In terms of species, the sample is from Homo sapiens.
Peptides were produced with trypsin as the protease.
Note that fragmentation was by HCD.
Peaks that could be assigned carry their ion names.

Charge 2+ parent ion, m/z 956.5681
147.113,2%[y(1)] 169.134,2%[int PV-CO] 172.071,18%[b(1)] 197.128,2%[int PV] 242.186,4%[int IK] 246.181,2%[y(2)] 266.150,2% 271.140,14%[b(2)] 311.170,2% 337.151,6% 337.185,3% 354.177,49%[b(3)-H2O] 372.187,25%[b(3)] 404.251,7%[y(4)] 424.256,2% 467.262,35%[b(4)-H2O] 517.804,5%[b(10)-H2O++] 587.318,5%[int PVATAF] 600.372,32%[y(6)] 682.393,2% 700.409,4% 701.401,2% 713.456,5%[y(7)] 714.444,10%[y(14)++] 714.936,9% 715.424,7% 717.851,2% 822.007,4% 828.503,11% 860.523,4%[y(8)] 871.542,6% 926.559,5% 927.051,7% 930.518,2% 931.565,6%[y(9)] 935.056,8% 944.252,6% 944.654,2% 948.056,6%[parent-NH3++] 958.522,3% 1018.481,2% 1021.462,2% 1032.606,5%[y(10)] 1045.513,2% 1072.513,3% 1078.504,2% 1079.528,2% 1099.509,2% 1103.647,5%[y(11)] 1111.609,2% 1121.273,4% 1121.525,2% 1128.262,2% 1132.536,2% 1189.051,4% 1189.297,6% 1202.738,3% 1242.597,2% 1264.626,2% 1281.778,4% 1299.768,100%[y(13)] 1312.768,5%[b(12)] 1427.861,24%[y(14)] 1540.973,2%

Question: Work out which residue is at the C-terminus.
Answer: Lysine, K.

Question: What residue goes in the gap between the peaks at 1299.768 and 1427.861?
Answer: That is a gap of 128.093, so it matches lysine (K) (residue mass 128.095).

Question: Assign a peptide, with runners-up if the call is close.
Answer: (carb)-QVTIKPVATAFLPVSAVK
ID confidence: confident